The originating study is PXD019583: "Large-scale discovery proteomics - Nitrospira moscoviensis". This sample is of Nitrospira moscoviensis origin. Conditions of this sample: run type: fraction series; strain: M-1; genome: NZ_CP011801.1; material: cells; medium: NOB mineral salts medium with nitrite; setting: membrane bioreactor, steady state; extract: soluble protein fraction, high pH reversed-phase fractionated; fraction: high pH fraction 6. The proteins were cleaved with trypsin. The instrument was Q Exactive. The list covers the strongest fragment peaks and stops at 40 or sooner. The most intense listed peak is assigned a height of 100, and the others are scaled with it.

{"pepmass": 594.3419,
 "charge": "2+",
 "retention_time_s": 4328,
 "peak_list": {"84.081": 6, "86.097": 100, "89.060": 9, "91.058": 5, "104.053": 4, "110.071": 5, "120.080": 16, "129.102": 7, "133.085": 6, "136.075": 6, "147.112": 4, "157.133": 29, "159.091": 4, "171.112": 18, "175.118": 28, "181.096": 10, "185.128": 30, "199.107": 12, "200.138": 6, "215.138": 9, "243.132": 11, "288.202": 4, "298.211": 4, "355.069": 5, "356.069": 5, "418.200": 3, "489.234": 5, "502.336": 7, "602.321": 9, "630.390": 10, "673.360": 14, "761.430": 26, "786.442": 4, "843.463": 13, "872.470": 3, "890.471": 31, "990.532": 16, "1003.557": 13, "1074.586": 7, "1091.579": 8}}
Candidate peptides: {"LAIEMQTLLR": "firm"}
Elemental formula: C52H94N14O15S | Monoisotopic mass: 1186.6744 Da | Precursor error: -4.3 ppm | Explained intensity: 62% | Taxon: Nitrospira moscoviensis | Order not shown by the fragments: T7-L8
Peak identities: 175.118 = y1, 288.202 = y2, 502.336 = y4, 630.390 = y5, 761.430 = y6, 890.471 = y7, 1003.557 = y8, 1074.586 = y9, 185.128 = b2, 298.211 = b3, 872.470 = y7-H2O, 157.133 = a2, 215.138 = internal TL, 243.132 = internal IE, 86.097 = Imm-L/I, 104.053 = Imm-M